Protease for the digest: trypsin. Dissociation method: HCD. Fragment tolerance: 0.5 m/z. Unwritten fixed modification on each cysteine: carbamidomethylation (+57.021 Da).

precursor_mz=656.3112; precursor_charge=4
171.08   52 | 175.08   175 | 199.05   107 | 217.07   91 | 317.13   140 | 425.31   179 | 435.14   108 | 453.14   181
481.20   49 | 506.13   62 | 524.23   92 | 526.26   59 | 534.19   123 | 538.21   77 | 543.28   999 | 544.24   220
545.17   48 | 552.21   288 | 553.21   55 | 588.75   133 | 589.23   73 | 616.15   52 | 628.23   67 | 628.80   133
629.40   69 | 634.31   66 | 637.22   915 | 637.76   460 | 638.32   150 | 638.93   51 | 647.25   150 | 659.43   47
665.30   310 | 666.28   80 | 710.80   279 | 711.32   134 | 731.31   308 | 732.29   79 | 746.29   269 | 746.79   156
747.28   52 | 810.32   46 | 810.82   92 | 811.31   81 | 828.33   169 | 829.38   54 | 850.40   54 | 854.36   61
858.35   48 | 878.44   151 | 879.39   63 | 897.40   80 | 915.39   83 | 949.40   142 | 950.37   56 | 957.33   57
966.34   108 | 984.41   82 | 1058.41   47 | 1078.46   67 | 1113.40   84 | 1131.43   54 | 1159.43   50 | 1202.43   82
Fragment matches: 175.08 (y_1 +R) | 317.13 (y_3 +AA) | 543.28 (y_5 +PE) | 481.20 (y_8²⁺ +FRD) | 538.21 (y_9²⁺ +N) | 588.75 (y_10²⁺ +T) | 637.22 (y_11²⁺ +P) | 425.31 (y_11³⁺) | 710.80 (y_12²⁺ +F) | 746.29 (y_13²⁺ +A) | 810.82 (y_14²⁺ +E) | 854.36 (y_15²⁺ +S) | 453.14 (b_4) | 552.21 (b_5 +V) | 665.30 (b_6 +L) | 828.33 (b_7 +Y) | 915.39 (b_8 +S) | 1131.43 (b_10 +SE) | 1202.43 (b_11 +A) | 526.26 (y_5-NH3) | 1058.41 (y_9-NH3) | 1159.43 (y_10-NH3) | 435.14 (b_4-H2O) | 534.19 (b_5-H2O) | 647.25 (b_6-H2O) | 810.32 (b_7-H2O) | 897.40 (b_8-H2O) | 984.41 (b_9-H2O) | 1113.40 (b_10-H2O) | 217.07 (a_2) | 524.23 (a_5) | 628.80 (y_11-NH3²⁺ or y_11-H2O²⁺) | 544.24 (y_5+i) | 553.21 (b_5+i) | 666.28 (b_6+i) | 829.38 (b_7+i)
Suggested sequence: EDAHVLYSSEAFPTNFRDPEAAR (almost certain, 99%)
PTMs: none
Theoretical neutral mass: 2621.2146 Da
Matched intensity: 68%
Cleavages seen: 15 of 22
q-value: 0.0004
Neutral mass: 2621.216 Da
Stretches of unproven order: E1-H4, F16-D18, P19-E20